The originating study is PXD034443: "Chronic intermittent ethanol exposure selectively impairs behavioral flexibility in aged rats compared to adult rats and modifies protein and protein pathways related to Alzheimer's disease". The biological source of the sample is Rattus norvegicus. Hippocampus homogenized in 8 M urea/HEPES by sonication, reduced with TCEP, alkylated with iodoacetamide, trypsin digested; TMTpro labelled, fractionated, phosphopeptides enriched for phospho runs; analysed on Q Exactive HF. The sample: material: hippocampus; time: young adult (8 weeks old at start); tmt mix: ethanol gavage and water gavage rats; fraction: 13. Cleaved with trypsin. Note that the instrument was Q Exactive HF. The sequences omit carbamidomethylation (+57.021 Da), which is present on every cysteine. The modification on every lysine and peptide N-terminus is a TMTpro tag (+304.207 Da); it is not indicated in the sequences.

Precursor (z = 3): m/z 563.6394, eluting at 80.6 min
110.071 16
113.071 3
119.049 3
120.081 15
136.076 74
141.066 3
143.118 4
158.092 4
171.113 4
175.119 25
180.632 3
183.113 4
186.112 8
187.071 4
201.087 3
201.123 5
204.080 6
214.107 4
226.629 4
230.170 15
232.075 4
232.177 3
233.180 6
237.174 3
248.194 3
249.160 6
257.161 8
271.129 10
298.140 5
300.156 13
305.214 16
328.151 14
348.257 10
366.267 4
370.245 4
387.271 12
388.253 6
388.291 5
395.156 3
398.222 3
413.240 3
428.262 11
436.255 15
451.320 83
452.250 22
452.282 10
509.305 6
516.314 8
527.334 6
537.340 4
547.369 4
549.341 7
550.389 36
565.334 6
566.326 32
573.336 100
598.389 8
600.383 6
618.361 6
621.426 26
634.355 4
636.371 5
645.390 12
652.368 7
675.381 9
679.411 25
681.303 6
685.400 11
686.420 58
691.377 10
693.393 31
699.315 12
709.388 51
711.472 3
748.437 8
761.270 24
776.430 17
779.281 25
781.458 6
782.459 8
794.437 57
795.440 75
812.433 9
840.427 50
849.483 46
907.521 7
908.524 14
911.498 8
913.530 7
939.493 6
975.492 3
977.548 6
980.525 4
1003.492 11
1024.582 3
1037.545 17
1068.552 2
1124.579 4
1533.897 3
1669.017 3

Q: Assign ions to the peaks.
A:
ion	m/z
y1	175.12
y3	387.27
y4	516.31
y5	573.34
y6	686.42
y7	849.48
y8	980.53
y9	1037.55
y10	1124.58
b1	452.25
b2	565.33
b3	652.37
b4	709.39
b5	840.43
b6	1003.49
y1-NH3	158.09
y2-NH3	257.16
y3-NH3	370.25
b3-H2O	634.36
b4-CH4SO	645.39
b4-H2O	691.38
b5-CH4SO	776.43
b6-CH4SO	939.49
a2	537.34
a5	812.43
a6	975.49
internal LGE	300.16
internal LGEI	413.24
imm Y	136.08
tag ion	305.21

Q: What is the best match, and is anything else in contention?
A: M[+15.9949]ISGMYLGEIVR - 99%

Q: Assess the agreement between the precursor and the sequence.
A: theoretical_mz=563.6393; error=+0.1 ppm.

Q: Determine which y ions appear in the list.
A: y1, y3, y4, y5, y6, y7, y8, y9 and y10.

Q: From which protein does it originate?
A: Hexokinase-2 (Hk2, P27881), residues 744 to 755; number of other genes with the same peptide: 2.